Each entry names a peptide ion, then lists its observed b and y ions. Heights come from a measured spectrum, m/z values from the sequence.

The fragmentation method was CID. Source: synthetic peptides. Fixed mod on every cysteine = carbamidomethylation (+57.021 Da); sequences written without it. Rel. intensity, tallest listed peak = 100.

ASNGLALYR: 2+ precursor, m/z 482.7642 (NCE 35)
159.076|4 b2
175.119|6 y1
273.119|2 b3
330.141|7 b4
338.182|35 y2
403.730|24 y7++
443.225|24 b5
447.246|7 y8++
451.266|44 y3
514.262|7 b6
522.303|100 y4
627.346|8 b7
635.388|19 y5
692.409|27 y6
790.409|4 b8
806.452|21 y7

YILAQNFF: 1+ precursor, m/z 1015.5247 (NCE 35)
313.155|4 y2
390.239|12 b3
427.198|9 y3
461.276|31 b4
555.256|23 y4
589.334|33 b5
626.293|18 y5
703.377|40 b6
739.377|47 y6
850.446|100 b7
852.461|11 y7

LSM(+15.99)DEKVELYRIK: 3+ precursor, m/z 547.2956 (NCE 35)
201.123|14 b2
260.197|3 y2
290.184|2 y4++
346.726|8 y5++
348.159|2 b3
360.665|1 b6++
410.199|1 b7++
411.248|6 y6++
416.298|5 y3
460.782|15 y7++
463.186|4 b4
474.721|8 b8++
524.829|17 y8++
531.263|10 b9++
579.361|20 y4
589.351|13 y9++
592.228|5 b5
612.794|5 b10++
646.864|39 y10++
690.845|19 b11++
692.445|18 y5
720.323|100 b6
747.387|23 b12++
763.898|54 y12++
819.392|4 b7
821.488|11 y6
920.556|2 y7
948.434|4 b8

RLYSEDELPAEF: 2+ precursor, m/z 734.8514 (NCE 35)
270.192|2 b2
295.129|3 y2
433.256|2 b3
463.219|64 y4
503.746|2 b8++
552.272|7 b9++
576.303|5 y5
587.791|6 b10++
649.330|2 b5
652.312|65 b11++
764.357|2 b6
820.372|1 y7
893.400|7 b7
1006.484|100 b8
1174.574|7 b10
1303.616|3 b11

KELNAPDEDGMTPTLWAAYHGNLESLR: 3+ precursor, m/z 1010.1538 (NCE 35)
327.184|1 b6++
371.229|3 b3
375.235|4 y3
463.246|8 y8++
485.272|1 b4
504.278|4 y4
544.778|3 y9++
556.309|9 b5
580.296|6 y10++
600.764|2 b11++
615.815|9 y11++
617.362|5 y5
651.288|3 b12++
653.362|2 b6
699.814|2 b13++
708.855|10 y12++
731.405|8 y6
750.338|2 b14++
765.397|3 y13++
768.389|11 b7
788.426|45 y7
806.880|2 b15++
815.920|3 y14++
864.447|31 y15++
897.431|8 b8
899.919|9 b16++
914.971|18 y16++
925.485|50 y8
935.438|14 b17++
970.957|10 b18++
980.491|8 y17++
1052.488|3 b19++
1066.515|8 y19++
1069.480|3 b10
1088.548|25 y9
1121.018|18 b20++
1131.036|30 y20++
1149.528|5 b21++
1159.585|27 y10
1188.550|5 y21++
1200.520|6 b11
1206.550|4 b22++
1230.623|27 y11
1237.076|100 y22++
1263.092|4 b23++
1272.595|30 y23++
1301.568|15 b12
1327.613|10 b24++
1329.616|16 y24++
1371.129|2 b25++
1386.158|11 y25++
1398.621|1 b13
1416.702|20 y12
1427.671|4 b26++
1450.680|7 y26++
1499.668|2 b14
1529.786|2 y13
1612.752|5 b15
1727.886|6 y15
1798.832|1 b16
1828.934|1 y16
1869.869|2 b17
1940.906|1 b18

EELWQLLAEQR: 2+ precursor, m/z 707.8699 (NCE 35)
259.092|4 b2
303.178|20 y2
372.177|7 b3
429.246|1 y7++
432.220|44 y3
503.257|100 y4
522.285|10 y8++
558.256|9 b4
578.827|9 y9++
616.341|58 y5
643.349|1 y10++
686.314|8 b5
729.425|44 y6
799.398|15 b6
857.484|47 y7
912.483|29 b7
983.520|20 b8
1043.563|20 y8
1112.562|8 b9
1156.647|6 y9
1240.621|4 b10

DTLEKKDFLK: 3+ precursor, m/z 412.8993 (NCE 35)
147.113|5 y1
217.082|12 b2
260.197|2 y2
261.650|1 y4++
294.155|1 b5++
325.697|2 y5++
330.166|3 b3
358.203|2 b6++
389.745|40 y6++
407.265|100 y3
454.266|12 y7++
459.209|6 b4
489.251|2 b8++
510.808|83 y8++
522.292|8 y4
545.793|7 b9++
561.332|14 y9++
650.387|3 y5

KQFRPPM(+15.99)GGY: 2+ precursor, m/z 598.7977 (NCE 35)
182.081|6 y1
239.103|12 y2
257.161|9 b2
296.124|3 y3
329.195|3 b5++
404.229|6 b3
443.159|6 y4
451.239|12 b7++
470.721|6 y8++
479.750|6 b8++
508.261|50 b9++
534.750|19 y9++
540.212|6 y5
560.330|66 b4
637.265|75 y6
793.366|28 y7
940.435|94 y8
1015.514|3 b9
1068.493|100 y9

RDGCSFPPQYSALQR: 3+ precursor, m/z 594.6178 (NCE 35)
175.119|1 y1
244.153|2 y4++
272.135|1 b2
303.178|2 y2
362.148|4 b6++
369.201|3 y6++
410.674|5 b7++
416.262|7 y3
459.200|3 b8++
481.756|5 y8++
487.299|8 y4
489.187|3 b4
523.230|18 b9++
530.283|100 y9++
574.331|16 y5
576.219|25 b5
603.817|1 y10++
604.761|6 b10++
647.333|2 y11++
648.277|10 b11++
683.796|8 b12++
723.288|70 b6
727.348|2 y12++
737.394|21 y6
740.338|6 b13++
755.859|2 y13++
804.367|8 b14++
813.372|2 y14++
820.341|1 b7
865.453|2 y7
962.505|11 y8
1045.452|2 b9
1059.558|7 y9

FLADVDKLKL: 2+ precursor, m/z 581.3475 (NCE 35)
260.197|12 y2
261.160|45 b2
332.197|9 b3
358.239|3 y6++
373.281|4 y3
415.753|2 y7++
447.224|15 b4
451.271|47 y8++
501.376|26 y4
507.813|18 y9++
515.800|45 b9++
546.292|8 b5
616.403|22 y5
661.319|13 b6
715.471|23 y6
789.414|7 b7
830.498|32 y7
901.535|100 y8
902.498|78 b8
1014.619|2 y9
1030.593|4 b9

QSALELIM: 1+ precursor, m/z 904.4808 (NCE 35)
400.219|3 b4
505.269|1 y4
529.262|12 b5
618.353|2 y5
642.346|51 b6
755.430|100 b7

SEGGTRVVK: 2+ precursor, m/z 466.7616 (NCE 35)
147.113|12 y1
217.082|21 b2
246.181|7 y2
274.103|4 b3
330.214|6 y6++
344.175|9 b7++
345.250|6 y3
358.724|100 y7++
393.709|1 b8++
423.246|9 y8++
432.173|1 b5
501.351|4 y4
588.274|10 b6
602.398|4 y5
659.420|12 y6
687.342|21 b7
716.441|87 y7
786.410|67 b8